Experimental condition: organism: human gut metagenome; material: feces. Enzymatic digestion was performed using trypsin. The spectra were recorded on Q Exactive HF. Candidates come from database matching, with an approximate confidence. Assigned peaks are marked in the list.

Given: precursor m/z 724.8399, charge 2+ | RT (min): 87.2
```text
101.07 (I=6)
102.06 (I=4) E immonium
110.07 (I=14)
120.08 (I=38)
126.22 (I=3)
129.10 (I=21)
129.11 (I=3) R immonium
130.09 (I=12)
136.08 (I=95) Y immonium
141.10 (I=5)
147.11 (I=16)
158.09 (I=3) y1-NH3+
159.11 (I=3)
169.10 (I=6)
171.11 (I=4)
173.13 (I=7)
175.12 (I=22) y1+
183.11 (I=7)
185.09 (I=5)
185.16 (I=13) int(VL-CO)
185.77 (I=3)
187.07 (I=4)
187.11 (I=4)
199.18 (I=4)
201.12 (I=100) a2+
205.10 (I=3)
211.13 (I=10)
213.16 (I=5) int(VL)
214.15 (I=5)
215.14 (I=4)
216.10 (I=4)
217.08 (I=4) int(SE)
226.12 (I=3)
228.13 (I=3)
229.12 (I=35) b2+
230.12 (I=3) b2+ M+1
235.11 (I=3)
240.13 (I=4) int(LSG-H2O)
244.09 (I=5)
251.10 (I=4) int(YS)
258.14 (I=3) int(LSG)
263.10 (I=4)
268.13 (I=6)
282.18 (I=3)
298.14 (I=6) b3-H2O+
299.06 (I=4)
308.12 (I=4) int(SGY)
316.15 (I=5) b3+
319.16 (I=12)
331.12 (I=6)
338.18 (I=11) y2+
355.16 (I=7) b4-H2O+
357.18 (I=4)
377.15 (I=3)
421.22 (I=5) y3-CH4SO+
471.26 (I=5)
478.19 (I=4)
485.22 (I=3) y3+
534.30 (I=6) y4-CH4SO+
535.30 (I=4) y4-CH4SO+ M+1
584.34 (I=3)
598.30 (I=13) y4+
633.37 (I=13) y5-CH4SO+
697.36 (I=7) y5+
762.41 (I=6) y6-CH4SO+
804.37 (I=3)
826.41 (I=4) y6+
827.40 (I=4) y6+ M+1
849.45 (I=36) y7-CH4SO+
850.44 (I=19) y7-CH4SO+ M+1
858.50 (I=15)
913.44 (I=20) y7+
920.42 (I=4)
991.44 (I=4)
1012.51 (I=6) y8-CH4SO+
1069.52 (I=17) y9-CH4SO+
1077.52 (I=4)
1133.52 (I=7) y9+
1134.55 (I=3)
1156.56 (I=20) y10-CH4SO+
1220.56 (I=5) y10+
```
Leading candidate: DLSGYSEVLM(ox)YR
Conf.: 0.99
Mods: oxidation on M10; Chemical formula: C63H97N15O22S; Precursor error: -0.1 ppm; Intensity explained: 64%; Bonds covered: 9 of 11